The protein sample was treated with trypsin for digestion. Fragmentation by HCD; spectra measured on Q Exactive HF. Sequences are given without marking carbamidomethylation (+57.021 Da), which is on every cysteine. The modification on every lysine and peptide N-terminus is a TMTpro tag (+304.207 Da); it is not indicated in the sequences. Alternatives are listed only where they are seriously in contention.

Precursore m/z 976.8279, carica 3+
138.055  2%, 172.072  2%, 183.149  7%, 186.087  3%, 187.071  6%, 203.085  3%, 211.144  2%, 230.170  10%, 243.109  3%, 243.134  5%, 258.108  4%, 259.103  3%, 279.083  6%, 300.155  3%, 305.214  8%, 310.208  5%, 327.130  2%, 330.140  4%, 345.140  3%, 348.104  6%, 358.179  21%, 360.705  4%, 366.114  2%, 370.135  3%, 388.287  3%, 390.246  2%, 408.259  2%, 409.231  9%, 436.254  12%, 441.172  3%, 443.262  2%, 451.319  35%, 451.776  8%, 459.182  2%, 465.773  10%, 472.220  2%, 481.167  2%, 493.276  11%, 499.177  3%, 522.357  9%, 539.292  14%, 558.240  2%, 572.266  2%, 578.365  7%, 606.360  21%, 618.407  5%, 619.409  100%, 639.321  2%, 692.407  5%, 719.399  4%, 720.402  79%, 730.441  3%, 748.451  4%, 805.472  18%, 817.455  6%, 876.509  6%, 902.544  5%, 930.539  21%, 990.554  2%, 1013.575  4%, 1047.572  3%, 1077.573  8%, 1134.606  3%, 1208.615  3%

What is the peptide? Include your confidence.
MGINPIM(+15.99)MSAGELESGNAGEPAK
Estimated confidence: 0.99

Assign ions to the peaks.
internal GN 172.07
internal PI-28 183.15
internal NA 186.09
internal GE 187.07
internal PI 211.14
internal GNA 243.11
internal EL 243.13
internal AGE 258.11
internal SGN 259.10
internal M(+15.99)M 279.08
internal GEL 300.16
cleaved tag 305.21
y3^2+ 310.21
internal SGNA 330.14
internal SAGE 345.14
internal M(+15.99)MS-18 348.10
internal PIM(+15.99) 358.18
internal M(+15.99)MS 366.11
a1 408.26
b1 436.25
y1 451.32
internal NPIM(+15.99) 472.22
b2 493.28
y2 522.36
a3 578.37
b3 606.36
y3 619.41
a4 692.41
b4 720.40
y4-18 730.44
y4 748.45
y5 805.47
b5 817.46
y6 876.51
a6 902.54
b6 930.54
y7 990.55
b7-64 1013.58
y8 1047.57
b7 1077.57
y9 1134.61
b8 1208.62

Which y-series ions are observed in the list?
y1, y2, y3, y4, y5, y6, y7, y8 and y9.